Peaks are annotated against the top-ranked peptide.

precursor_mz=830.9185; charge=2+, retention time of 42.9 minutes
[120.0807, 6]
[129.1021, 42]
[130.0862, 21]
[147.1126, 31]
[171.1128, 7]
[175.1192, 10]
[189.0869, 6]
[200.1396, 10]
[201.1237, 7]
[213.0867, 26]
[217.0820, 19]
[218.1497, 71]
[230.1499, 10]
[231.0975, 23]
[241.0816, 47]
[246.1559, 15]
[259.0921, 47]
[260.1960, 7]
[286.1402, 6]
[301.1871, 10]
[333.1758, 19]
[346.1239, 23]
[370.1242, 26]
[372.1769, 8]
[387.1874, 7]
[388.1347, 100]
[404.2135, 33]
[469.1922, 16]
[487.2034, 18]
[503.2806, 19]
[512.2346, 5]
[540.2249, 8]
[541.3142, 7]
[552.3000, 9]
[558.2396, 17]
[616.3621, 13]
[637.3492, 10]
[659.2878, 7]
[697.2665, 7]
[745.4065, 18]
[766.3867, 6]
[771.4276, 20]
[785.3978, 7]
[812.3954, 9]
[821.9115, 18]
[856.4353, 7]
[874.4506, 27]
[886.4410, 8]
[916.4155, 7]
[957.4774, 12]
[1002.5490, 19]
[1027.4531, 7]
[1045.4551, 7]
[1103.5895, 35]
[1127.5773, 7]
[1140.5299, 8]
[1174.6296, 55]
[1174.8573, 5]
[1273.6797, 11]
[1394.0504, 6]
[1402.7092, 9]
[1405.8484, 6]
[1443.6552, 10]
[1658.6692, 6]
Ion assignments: 147.1126 (y1 +K), 218.1497 (y2 +A), 333.1758 (y3 +D), 404.2135 (y4 +A), 503.2806 (y5 +V), 616.3621 (y6 +L), 745.4065 (y7 +E), 874.4506 (y8 +E), 1002.5490 (y9 +K), 1103.5895 (y10 +T), 552.3000 (y10^2), 1174.6296 (y11 +A), 637.3492 (y12^2 +V), 766.3867 (y14^2 +EE), 259.0921 (b2 +(ac)-SE), 388.1347 (b3 +E), 487.2034 (b4 +V), 558.2396 (b5 +A), 659.2878 (b6 +T), 916.4155 (b8 +KE), 129.1021 (y1-H2O), 130.0862 (y1-NH3), 200.1396 (y2-H2O), 201.1237 (y2-NH3), 387.1874 (y4-NH3), 856.4353 (y8-H2O), 241.0816 (b2-H2O), 370.1242 (b3-H2O), 469.1922 (b4-H2O), 540.2249 (b5-H2O), 1027.4531 (b9-H2O), 1140.5299 (b10-H2O), 231.0975 (a2), 821.9115 (precursor-H2O^2), 171.1128 (int(VA)), 230.1499 (int(TK)), 286.1402 (int(VAD)), 301.1871 (int(ATK)), 372.1769 (int(EEL))
Suggested sequence: (ac)-SEEVATKEELVADAK (99%)
Modifications: acetylation on the N-terminus; Theoretical neutral mass: 1659.8203 Da; Error: +1.3 ppm; Matched intensity: 77%; Cleavages seen: 14 of 14; Species: Homo sapiens

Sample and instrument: The specimen is from Homo sapiens. Sample details: clinical group: histologically normal; time: adult; material: spinal cord; extract: SDS-PAGE gel protein fractionation; method: gel fractionation, LTQ Orbitrap Elite; fraction: 06. Cleaved with trypsin. Fragmentation method: HCD.